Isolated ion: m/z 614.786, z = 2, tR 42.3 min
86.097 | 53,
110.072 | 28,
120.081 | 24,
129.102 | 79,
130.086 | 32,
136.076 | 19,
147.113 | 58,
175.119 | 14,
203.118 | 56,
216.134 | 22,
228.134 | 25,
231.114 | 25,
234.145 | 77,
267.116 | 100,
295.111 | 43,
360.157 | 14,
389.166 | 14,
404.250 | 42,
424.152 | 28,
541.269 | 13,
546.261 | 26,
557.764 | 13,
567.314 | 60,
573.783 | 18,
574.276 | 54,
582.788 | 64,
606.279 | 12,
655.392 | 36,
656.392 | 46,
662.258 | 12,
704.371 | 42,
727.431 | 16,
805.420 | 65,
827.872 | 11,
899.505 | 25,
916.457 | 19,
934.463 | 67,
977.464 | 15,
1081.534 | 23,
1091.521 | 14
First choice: M[+15.9949]FETHYGLSK
Confidence in the match: 0.99
PTMs: oxidation on M1; Molecular formula: C55H81N13O17S; Calculated mass: 1227.5594 Da; Explained intensity: 73%; Bond coverage: 8 of 9; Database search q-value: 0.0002; Source protein: Galactokinase (galK, D8DYQ9); Position in protein: 299-308; Order not shown by the fragments: G7-L8
Annotation: imm L/I 86.097 | imm H 110.072 | imm F 120.081 | y1-H2O 129.102 | y1-NH3 130.086 | imm Y 136.076 | y1 147.113 | y2-H2O 216.134 | b2-CH4SO 231.114 | y2 234.145 | a2 267.116 | b2 295.111 | b3-CH4SO 360.157 | y4 404.250 | b3 424.152 | y9++ 541.269 | y5 567.314 | parent-CH4SO++ 582.788 | parent-NH3++ 606.279 | b5 662.258 | y6 704.371 | y7 805.420 | y8-H2O 916.457 | y8 934.463 | y9 1081.534

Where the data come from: The sample was obtained from Segatella baroniae B14. Proteins were cut into peptides with trypsin. Fragmentation by HCD; spectra measured on Q Exactive HF.